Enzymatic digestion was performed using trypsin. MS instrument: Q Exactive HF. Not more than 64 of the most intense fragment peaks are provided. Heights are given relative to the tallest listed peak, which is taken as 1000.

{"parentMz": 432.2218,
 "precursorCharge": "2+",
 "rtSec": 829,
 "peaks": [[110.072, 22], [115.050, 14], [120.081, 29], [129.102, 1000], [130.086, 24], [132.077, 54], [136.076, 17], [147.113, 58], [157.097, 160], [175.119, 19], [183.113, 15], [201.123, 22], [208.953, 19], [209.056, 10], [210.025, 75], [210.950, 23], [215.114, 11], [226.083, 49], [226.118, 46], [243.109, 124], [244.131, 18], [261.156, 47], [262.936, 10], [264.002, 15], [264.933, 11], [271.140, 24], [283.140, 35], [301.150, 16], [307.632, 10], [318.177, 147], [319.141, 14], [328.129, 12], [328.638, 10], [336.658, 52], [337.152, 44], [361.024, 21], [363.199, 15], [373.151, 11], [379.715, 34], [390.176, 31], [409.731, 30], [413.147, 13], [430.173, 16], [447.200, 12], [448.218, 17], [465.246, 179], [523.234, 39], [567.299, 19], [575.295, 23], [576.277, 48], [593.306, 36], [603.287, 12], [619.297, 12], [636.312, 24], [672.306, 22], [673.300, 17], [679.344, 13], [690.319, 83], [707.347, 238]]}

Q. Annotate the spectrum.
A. 147.113 is y1 +K, 261.156 is y2 +N, 318.177 is y3 +G, 465.246 is y4 +F, 593.306 is y5 +Q, 707.347 is y6 +N, 157.097 is b2 +GV, 271.140 is b3 +N, 603.287 is b6 +QFG, 130.086 is y1-NH3, 244.131 is y2-NH3, 301.150 is y3-NH3, 448.218 is y4-NH3, 576.277 is y5-NH3, 690.319 is y6-NH3, 129.102 is a2, 575.295 is a6, 215.114 is int. NQ-CO, 243.109 is int. NQ, 319.141 is int. FGN, 390.176 is int. NQF, 447.200 is int. NQFG, 120.081 is immonium F

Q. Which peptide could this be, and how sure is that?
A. GVNQFGNK (confident)

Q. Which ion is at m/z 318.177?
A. It is y3 at m/z 318.177: the last 3 residues (GNK), charge 1+.

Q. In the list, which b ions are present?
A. b2, b3 and b6.